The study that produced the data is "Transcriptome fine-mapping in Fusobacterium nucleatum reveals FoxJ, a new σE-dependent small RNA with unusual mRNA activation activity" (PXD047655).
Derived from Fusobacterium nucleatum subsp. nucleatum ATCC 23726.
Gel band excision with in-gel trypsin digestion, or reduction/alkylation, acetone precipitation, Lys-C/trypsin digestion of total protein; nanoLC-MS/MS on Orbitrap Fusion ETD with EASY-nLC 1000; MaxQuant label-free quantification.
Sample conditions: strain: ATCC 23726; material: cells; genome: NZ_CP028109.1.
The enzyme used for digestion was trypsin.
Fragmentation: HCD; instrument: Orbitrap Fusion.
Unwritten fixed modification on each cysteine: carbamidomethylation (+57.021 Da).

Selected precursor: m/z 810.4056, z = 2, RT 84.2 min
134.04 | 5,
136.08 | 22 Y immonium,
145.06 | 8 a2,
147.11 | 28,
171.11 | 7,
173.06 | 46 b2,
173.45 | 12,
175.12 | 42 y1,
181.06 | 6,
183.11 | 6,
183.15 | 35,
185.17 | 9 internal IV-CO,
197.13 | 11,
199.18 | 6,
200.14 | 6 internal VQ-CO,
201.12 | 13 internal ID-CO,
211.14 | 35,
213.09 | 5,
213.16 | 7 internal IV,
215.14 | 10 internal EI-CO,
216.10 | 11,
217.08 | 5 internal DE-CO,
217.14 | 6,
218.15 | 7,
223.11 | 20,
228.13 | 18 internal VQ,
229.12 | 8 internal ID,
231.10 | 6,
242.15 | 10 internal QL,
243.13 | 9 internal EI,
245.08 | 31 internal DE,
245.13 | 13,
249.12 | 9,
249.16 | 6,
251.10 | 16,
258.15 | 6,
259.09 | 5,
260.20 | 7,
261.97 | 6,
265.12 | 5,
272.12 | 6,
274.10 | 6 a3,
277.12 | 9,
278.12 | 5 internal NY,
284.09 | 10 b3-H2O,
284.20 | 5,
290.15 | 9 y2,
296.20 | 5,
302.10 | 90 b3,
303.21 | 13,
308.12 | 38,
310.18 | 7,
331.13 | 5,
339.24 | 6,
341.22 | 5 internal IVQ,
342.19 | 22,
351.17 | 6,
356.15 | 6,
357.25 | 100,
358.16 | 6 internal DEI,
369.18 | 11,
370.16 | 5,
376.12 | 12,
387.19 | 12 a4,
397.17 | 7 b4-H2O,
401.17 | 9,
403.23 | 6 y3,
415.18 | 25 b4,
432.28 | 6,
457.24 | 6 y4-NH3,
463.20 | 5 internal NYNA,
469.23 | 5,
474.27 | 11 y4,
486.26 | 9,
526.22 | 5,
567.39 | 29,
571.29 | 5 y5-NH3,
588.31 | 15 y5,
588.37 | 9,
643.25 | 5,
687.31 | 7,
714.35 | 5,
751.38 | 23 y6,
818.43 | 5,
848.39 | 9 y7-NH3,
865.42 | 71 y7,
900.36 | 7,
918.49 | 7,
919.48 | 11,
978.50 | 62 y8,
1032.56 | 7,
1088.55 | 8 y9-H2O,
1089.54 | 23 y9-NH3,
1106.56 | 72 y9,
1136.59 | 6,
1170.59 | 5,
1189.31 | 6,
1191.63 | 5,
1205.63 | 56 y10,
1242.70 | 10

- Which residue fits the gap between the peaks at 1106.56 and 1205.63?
  That is a gap of 99.07, so it matches valine (V) (residue mass 99.07).

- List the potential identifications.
  GDEIVQLNYNAIDR
Confidence: 0.99

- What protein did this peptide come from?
  Pyruvate:ferredoxin (Flavodoxin) oxidoreductase (nifJ, A0A3P1VZP4), residues 593 to 606; number of other genes with the same peptide: 1.

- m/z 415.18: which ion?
  Assignment for m/z 415.18: b4, i.e. the first 4 residues (GDEI), charge 1+.

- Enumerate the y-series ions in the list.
  y1, y2, y3, y4, y5, y6, y7, y8, y9 and y10.